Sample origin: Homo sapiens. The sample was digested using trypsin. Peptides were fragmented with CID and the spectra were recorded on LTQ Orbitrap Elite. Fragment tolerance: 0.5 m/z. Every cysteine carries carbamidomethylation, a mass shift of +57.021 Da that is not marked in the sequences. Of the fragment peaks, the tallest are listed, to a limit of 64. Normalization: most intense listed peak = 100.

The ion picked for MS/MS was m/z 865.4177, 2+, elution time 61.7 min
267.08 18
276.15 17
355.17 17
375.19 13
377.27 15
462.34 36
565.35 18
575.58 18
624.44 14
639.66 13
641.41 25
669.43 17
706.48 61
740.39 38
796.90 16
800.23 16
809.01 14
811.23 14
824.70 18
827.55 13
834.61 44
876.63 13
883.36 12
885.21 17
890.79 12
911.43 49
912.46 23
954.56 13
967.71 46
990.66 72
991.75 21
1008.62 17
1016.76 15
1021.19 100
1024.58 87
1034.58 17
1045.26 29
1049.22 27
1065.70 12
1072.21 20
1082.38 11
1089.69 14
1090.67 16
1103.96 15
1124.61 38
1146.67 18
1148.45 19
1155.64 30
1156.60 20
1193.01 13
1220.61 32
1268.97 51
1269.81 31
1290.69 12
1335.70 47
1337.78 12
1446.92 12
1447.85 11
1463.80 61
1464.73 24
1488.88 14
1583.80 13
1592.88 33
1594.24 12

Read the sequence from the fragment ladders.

The precursor at m/z 865.4177, charge 2+, has a neutral mass of 1728.821 Da.

Starting from water plus a proton (19.018), the y series reads from the C-terminus:
y2 276.15: +257.13 = a gap that may be A + W, or C(+57.02) + P, or E + K/Q, or R + T (this step gives no order)
y3 375.19: +99.04 = V
y4 462.34: +87.15 = S
y6 706.48: +244.14 = a gap that may be D + E, or F + P, or L/I + M, or M(+15.99) + P (this step gives no order)
y8 876.63: +170.15 = a gap that may be A + V, or G + L/I (this step gives no order)
y9 990.66: +114.03 = N
y10 1089.69: +99.03 = V
y11 1220.61: +130.92 = M
y12 1335.70: +115.09 = D
y13 1463.80: +128.10 = K/Q
y14 1592.88: +129.08 = E
Delta mass, final y ion to intact peptide (MH+): 136.95 = H

The b ions, taken from the N-terminus, build up from a proton (1.007):
b2 267.08: +266.07 = a gap that may be E + H (this step gives no order)
b? 641.41: +374.33 = a stretch of undetermined residues
b? 740.39: +98.98 = V
b? 911.43: +171.04 = a gap that may be G + N (this step gives no order)
b? 1024.58: +113.15 = L/I
b? 1155.64: +131.06 = M
b? 1583.80: +428.16 = a stretch of undetermined residues
What is left from the last b ion to MH+ less water: 128.02 = K/Q

The complement of y 876.63 lies 57.22 from b 911.43: G
The complement of y 462.34 lies 112.86 from b 1155.64: L/I
The complement of y 276.15 lies 129.11 from b 1583.80: E

HEQDMVNGIMLSVEK matches; calculated mass 1728.817 Da. The mass differences alone cannot distinguish L from I or K from Q.

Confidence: confident, 99%
Ion assignments:
mz,ion
1024.58,b9
990.66,y9
706.48,y6
1463.80,y13
911.43,b8
1335.70,y12
740.39,b6
462.34,y4
1592.88,y14
1220.61,y11
1155.64,b10
641.41,b5
1464.73,y13 isotope
912.46,b8 isotope
991.75,y9 isotope
1156.60,b10 isotope
267.08,b2
276.15,y2
796.90,y14^2+
377.27,b3-H2O
1089.69,y10
624.44,b5-NH3
1583.80,b14
876.63,y8
375.19,y3
1337.78,b12-H2O